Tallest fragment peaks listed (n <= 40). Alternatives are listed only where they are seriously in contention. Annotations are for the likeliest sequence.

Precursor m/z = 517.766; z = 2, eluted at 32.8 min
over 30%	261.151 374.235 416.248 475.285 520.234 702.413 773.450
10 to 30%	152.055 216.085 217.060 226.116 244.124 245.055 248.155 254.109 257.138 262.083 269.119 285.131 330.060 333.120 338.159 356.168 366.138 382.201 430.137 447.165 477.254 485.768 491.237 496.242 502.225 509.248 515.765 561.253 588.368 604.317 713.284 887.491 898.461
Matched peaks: y2 (261.15), y3 (374.24), y4 (475.29), y5 (588.37), y6 (702.41), y7 (773.45), y8 (887.49), b2 (262.08), b3 (333.12), b4 (447.17), y2-NH3 (244.12), b2-NH3 (245.06), b4-NH3 (430.14), p-CH4SO 2+ (485.77), p-NH3 2+ (509.25)
Putative peptide: M[Oxidation]NANLTLNK
How sure: confident
Mods: oxidation on M1
Formula: C42H75N13O15S
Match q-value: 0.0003
Source protein: Internal virion protein (gp37, A9J7C5)
Organism: Pseudomonas phage
Neutral mass: 1033.517 Da

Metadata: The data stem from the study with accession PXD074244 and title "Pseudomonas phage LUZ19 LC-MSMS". The sample originates from Pseudomonas phage LUZ19. Digestion enzyme: trypsin. Instrument: impact II.